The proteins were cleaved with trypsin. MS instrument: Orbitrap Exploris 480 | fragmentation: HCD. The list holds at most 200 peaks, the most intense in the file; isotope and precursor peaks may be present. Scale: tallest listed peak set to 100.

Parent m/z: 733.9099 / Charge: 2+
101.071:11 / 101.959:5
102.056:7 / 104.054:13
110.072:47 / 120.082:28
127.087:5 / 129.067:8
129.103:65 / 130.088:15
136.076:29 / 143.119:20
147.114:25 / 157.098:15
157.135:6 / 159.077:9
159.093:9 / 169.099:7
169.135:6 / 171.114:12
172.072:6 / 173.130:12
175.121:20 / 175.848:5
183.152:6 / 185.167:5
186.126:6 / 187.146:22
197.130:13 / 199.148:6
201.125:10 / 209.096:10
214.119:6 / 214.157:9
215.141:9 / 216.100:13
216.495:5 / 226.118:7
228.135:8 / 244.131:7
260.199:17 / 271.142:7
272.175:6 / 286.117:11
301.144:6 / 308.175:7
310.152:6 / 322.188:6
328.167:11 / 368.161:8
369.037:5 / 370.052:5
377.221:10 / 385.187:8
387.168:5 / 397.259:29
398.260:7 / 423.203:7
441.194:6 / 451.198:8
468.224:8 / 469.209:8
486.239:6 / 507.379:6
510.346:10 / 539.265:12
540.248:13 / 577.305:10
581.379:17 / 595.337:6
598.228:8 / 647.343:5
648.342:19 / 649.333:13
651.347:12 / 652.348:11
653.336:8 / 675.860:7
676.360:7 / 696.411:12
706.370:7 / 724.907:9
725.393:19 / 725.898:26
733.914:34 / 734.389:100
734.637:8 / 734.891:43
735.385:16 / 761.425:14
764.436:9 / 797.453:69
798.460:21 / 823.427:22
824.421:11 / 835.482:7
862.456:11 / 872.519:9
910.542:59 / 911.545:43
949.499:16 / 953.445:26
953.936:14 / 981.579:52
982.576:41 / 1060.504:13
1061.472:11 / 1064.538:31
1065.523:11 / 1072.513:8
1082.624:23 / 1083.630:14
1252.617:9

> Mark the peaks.
immonium H (110.07); a2 (129.10); y1-NH3 (130.09); y1 (147.11); b2 (157.10); internal GN (172.07); a3 (186.13); internal LT-CO (187.15); internal LT-H2O (197.13); b3 (214.12); internal LT (215.14); internal NT (216.10); y2 (260.20); b4 (271.14); internal GGGN (286.12); internal ALH (322.19); b5-NH3 (368.16); b5 (385.19); y3 (397.26); y3 iso1 (398.26); b6-H2O (468.22); b6-NH3 (469.21); b6 (486.24); y4 (510.35); b7-H2O (539.27); b7-NH3 (540.25); y5 (581.38); y13-NH3 2+ (647.34); b8-NH3 (653.34); y14-NH3 2+ (675.86); y14-NH3 2+ iso1 (676.36); y6 (696.41); prec-H2O 2+ (724.91); prec-NH3 2+ (725.39); prec-NH3 2+ iso1 (725.90); y7 (797.45); y7 iso1 (798.46); y8 (910.54); y8 iso1 (911.55); y9 (981.58); y9 iso1 (982.58); y10 (1082.62); y10 iso1 (1083.63)

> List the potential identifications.
VGGGNTALTDALHLK (prob. 0.99)

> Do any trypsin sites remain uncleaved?
None present.

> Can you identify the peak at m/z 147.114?
m/z 147.114 is y1: the last residue (K), charge 1+.

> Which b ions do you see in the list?
b2, b3, b4, b5 and b6.

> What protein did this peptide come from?
Thioredoxin reductase (C3Y92_14245, A0A4P6HQA0, Solidesulfovibrio carbinolicus), residues 403 to 417.